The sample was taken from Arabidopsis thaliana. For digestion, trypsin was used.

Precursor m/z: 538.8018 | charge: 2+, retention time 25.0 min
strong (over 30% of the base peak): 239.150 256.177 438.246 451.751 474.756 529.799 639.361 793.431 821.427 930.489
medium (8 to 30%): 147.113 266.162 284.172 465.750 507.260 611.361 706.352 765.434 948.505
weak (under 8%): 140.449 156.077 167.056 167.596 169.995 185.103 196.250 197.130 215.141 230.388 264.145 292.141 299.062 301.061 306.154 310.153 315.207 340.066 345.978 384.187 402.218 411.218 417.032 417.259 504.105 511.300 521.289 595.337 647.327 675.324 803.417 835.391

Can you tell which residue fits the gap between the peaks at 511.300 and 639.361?
A difference of 128.061 is observed; it matches glutamine (Q), residue mass 128.059.

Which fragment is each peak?
147.113: y1, 239.150: b2-NH3, 256.177: b2, 266.162: y2-H2O, 284.172: y2, 292.141: PGH internal, 384.187: PGTQ internal, 411.218: y8(2+), 438.246: y4, 465.750: b9(2+), 511.300: b5, 529.799: precursor-H2O(2+), 611.361: a6, 639.361: b6, 765.434: a8, 793.431: b8, 803.417: y8-H2O, 821.427: y8, 930.489: b9

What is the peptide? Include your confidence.
* VRPGTQPGHK	99%

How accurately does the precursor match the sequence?
Compared with the calculated m/z (538.8016), the error amounts to +0.3 ppm.